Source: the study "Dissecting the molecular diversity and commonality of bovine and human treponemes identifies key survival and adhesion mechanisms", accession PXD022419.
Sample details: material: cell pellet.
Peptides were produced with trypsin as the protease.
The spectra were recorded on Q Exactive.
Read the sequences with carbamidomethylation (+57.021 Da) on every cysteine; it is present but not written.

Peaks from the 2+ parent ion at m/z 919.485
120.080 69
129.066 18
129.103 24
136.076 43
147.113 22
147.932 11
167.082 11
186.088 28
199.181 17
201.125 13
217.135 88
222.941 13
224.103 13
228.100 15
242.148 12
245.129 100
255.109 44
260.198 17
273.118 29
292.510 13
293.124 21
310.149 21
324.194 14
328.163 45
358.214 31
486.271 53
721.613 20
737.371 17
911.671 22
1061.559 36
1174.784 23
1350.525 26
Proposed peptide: AGGSMPFLQLVEYANLK
ID confidence: fairly high, 90%
Other contenders: none found
Chemical formula: C84H132N20O24S; Theoretical neutral mass: 1836.9444 Da; Share of listed intensity explained: 41%
Explained peaks:
120.080 69 immonium F
129.066 18 b2
129.103 24 y1-H2O
136.076 43 immonium Y
147.113 22 y1
147.932 11 ?
167.082 11 ?
186.088 28 b3
199.181 17 ?
201.125 13 ?
217.135 88 ?
222.941 13 ?
224.103 13 ?
228.100 15 ?
242.148 12 ?
245.129 100 ?
255.109 44 b4-H2O
260.198 17 y2
273.118 29 b4
292.510 13 ?
293.124 21 ?
310.149 21 ?
324.194 14 ?
328.163 45 ?
358.214 31 int PFL
486.271 53 int PFLQ
721.613 20 ?
737.371 17 ?
911.671 22 ?
1061.559 36 ?
1174.784 23 ?
1350.525 26 ?